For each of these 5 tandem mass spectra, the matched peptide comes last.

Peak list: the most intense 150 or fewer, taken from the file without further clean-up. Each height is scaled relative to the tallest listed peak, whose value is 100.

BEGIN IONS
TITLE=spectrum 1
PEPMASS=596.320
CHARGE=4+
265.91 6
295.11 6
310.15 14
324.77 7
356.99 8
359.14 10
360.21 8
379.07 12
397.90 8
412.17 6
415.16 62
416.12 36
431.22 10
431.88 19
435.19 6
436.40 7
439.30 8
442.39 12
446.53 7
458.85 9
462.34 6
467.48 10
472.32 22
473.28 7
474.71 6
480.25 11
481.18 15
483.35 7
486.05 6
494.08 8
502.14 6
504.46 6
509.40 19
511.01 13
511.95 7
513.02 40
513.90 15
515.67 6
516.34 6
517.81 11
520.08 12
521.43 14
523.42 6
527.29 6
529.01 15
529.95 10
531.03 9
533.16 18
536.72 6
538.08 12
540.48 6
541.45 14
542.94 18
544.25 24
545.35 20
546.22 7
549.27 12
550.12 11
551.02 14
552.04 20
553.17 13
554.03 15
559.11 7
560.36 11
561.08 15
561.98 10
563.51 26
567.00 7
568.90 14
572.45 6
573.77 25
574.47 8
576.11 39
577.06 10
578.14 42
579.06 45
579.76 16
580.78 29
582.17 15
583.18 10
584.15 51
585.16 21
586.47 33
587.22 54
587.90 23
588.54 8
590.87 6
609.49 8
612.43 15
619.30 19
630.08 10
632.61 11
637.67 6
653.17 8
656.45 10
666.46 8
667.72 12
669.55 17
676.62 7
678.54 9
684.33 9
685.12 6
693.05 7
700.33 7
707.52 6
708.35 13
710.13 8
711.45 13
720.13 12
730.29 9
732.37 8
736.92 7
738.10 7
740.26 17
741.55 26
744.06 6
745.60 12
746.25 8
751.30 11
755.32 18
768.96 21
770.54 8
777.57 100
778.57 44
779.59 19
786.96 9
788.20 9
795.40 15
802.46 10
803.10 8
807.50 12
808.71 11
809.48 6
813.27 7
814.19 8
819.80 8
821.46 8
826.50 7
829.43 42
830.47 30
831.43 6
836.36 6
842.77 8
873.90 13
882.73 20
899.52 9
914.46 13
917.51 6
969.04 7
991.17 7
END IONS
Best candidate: RWADIIKPGSVNTDPIFPNNK [99%]
Modifications: none; Molecular formula: C108H168N30O31; Theoretical neutral mass: 2381.2492 Da; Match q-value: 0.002
Annotation: 415.16 -> y7²⁺, 472.32 -> y4, 473.28 -> y4+i, 612.43 -> b11²⁺, 619.30 -> y5, 630.08 -> y11²⁺, 669.55 -> b12²⁺, 720.13 -> b13²⁺, 732.37 -> y6, 755.32 -> b6, 777.57 -> b14²⁺, 829.43 -> y7, 882.73 -> b16²⁺

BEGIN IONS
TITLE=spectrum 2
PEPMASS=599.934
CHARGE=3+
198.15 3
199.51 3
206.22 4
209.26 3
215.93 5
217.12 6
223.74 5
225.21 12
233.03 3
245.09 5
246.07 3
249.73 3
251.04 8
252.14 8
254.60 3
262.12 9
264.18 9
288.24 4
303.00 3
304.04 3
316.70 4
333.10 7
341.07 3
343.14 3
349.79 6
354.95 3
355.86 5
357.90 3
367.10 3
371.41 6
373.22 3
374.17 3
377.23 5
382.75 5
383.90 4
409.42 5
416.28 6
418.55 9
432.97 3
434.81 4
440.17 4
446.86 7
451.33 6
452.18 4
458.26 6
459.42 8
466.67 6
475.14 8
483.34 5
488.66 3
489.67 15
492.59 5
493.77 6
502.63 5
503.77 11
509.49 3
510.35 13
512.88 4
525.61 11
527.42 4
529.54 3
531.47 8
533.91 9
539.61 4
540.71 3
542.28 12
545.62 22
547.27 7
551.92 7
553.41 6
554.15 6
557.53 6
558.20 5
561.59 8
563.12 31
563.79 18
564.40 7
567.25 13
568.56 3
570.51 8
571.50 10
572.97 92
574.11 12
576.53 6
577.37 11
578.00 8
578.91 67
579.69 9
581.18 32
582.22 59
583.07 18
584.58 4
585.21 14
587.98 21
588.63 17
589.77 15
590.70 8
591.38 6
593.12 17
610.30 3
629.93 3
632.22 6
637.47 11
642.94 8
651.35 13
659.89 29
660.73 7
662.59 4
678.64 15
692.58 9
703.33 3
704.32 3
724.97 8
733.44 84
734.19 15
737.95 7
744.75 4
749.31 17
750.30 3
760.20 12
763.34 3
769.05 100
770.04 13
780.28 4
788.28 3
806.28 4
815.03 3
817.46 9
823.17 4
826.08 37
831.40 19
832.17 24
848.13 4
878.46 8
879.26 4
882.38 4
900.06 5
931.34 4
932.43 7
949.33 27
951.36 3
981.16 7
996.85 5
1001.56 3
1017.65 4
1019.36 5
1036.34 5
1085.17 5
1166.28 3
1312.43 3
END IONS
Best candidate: M(+15.99)NAM(+15.99)NNASDNASELKR [99%]
Modifications: oxidation on M1 and oxidation on M4; Molecular formula: C68H116N24O29S2; Theoretical neutral mass: 1796.7781 Da; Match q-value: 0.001
Annotation: 262.12 -> b2, 333.10 -> b3, 416.28 -> y3, 510.35 -> y9²⁺, 659.89 -> y12²⁺, 703.33 -> y6, 733.44 -> y13²⁺, 769.05 -> y14²⁺, 817.46 -> y7, 826.08 -> y15²⁺, 932.43 -> y8

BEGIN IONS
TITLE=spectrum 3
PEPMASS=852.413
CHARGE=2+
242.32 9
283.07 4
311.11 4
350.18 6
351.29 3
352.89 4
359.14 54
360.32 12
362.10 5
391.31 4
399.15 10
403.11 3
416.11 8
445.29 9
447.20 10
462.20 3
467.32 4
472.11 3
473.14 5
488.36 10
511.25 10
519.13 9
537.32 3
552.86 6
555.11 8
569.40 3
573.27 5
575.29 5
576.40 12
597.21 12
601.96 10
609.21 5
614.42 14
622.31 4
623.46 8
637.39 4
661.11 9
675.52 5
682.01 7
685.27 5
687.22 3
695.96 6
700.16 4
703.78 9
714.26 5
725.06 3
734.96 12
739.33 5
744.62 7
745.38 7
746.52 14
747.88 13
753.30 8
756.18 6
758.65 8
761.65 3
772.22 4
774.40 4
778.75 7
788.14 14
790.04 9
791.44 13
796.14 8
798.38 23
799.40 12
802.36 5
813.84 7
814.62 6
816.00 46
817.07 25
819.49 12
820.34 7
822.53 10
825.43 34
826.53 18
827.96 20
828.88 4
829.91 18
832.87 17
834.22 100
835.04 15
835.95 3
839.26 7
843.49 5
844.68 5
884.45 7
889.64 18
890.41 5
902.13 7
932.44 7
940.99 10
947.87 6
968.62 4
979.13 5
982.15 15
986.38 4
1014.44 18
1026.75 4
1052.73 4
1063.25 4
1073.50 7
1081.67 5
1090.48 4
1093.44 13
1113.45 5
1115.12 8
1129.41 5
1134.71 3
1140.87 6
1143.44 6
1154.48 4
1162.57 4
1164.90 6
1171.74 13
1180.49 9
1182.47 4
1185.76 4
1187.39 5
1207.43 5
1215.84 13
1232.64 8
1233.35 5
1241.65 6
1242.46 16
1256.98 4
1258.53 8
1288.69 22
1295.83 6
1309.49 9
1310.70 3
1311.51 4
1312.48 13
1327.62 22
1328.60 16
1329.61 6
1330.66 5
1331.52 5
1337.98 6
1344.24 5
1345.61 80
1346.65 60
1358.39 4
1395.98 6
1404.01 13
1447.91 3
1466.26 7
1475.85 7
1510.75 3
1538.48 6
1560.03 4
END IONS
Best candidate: NDGEATNISTSAAIPSR [90%]
Modifications: none; Molecular formula: C68H114N22O29; Theoretical neutral mass: 1702.8122 Da; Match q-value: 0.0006
Annotation: 359.14 -> y3, 360.32 -> y3+i, 399.15 -> b4-NH3, 416.11 -> b4, 445.29 -> y9²⁺, 614.42 -> y6, 685.27 -> b7-NH3, 798.38 -> b8-NH3, 799.40 -> b8-NH3+i, 802.36 -> y8, 884.45 -> b9-H2O, 889.64 -> y9, 986.38 -> b10-NH3, 1073.50 -> b11-NH3, 1090.48 -> b11, 1143.44 -> b12-H2O, 1232.64 -> b13, 1288.69 -> y13, 1327.62 -> b14-H2O, 1345.61 -> b14, 1346.65 -> b14+i

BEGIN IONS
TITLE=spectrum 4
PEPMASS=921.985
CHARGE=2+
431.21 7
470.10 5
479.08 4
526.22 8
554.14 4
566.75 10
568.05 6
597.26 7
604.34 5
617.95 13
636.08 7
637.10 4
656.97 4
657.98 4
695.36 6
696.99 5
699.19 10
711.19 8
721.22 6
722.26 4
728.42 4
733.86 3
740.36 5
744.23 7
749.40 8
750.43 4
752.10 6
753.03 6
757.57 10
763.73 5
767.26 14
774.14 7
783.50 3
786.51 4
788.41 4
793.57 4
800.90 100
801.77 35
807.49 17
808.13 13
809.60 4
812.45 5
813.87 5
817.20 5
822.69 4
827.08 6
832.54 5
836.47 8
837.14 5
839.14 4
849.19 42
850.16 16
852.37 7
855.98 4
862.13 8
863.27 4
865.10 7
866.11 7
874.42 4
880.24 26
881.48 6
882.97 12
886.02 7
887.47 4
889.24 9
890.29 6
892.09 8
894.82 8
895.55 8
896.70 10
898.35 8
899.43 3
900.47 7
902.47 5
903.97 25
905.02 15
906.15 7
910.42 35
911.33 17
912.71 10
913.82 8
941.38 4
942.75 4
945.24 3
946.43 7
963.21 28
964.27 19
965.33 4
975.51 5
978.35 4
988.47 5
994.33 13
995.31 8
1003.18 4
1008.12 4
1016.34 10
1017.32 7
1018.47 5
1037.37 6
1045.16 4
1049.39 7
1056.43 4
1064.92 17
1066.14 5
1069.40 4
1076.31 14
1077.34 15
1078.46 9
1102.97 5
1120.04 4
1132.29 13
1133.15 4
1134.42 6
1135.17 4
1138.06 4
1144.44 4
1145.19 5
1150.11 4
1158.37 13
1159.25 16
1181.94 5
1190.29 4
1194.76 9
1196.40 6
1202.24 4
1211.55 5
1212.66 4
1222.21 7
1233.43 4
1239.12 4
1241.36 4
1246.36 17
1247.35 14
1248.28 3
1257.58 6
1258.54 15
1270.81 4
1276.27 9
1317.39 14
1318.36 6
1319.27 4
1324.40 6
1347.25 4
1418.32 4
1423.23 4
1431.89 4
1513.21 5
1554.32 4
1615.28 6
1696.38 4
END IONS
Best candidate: EIPSVAGIINPGSEGFQK [90%]
Modifications: none; Molecular formula: C82H131N21O27; Theoretical neutral mass: 1841.9523 Da; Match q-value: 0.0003
Annotation: 479.08 -> y4, 636.08 -> b7-H2O, 637.10 -> b7-H2O+i, 752.10 -> y7, 767.26 -> b8, 800.90 -> y16²⁺, 849.19 -> y8, 850.16 -> y8+i, 880.24 -> b9, 912.71 -> precursor-H2O²⁺, 945.24 -> y9-H2O, 963.21 -> y9, 964.27 -> y9+i, 994.33 -> b10, 995.31 -> b10+i, 1076.31 -> y10, 1246.36 -> y12, 1247.35 -> y12+i, 1317.39 -> y13, 1318.36 -> y13+i

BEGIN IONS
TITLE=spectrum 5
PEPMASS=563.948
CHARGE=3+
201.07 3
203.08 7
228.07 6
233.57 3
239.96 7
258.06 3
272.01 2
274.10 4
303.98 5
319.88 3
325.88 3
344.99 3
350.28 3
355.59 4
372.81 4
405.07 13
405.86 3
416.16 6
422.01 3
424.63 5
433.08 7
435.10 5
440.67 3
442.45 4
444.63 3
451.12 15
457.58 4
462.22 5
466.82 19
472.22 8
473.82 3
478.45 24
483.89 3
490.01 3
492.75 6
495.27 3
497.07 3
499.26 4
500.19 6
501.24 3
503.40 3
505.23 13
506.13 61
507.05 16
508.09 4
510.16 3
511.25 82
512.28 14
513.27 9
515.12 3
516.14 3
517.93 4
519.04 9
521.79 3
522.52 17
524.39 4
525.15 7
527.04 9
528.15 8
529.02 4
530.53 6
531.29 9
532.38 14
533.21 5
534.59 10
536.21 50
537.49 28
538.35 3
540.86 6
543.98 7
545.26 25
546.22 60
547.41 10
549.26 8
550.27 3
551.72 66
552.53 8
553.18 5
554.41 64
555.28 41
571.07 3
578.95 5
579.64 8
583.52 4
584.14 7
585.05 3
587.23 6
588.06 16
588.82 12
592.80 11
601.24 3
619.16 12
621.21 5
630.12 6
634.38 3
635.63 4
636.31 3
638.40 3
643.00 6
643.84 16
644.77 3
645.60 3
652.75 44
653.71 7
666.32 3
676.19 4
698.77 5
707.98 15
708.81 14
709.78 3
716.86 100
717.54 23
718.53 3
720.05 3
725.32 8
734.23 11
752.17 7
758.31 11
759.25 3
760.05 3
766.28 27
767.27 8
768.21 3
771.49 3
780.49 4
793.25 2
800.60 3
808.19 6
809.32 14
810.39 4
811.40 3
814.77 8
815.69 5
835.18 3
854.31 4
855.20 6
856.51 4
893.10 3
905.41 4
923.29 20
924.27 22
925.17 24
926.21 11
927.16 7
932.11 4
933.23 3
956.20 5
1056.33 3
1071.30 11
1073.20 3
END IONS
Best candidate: ASVQEDKPTDITTER [99%]
Modifications: none; Molecular formula: C69H116N20O29; Theoretical neutral mass: 1688.8217 Da; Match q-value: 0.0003
Annotation: 405.07 -> y3, 466.82 -> y8²⁺, 478.45 -> y12³⁺ or b9²⁺, 506.13 -> y4, 507.05 -> y4+i, 511.25 -> y13³⁺, 536.21 -> b10²⁺, 592.80 -> b11²⁺, 619.16 -> y5, 652.75 -> y11²⁺, 716.86 -> y12²⁺, 734.23 -> y6, 758.31 -> b7 or b14²⁺, 766.28 -> y13²⁺, 1071.30 -> b10

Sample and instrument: The sample material stems from Ceratopteris richardii. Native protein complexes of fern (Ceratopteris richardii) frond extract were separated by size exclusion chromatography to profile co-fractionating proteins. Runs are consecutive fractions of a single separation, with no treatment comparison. The peptides result from digestion with trypsin. The mass spectrometer used for acquisition was Orbitrap Fusion. Fragments were measured at unit resolution, so match them within 0.5 m/z.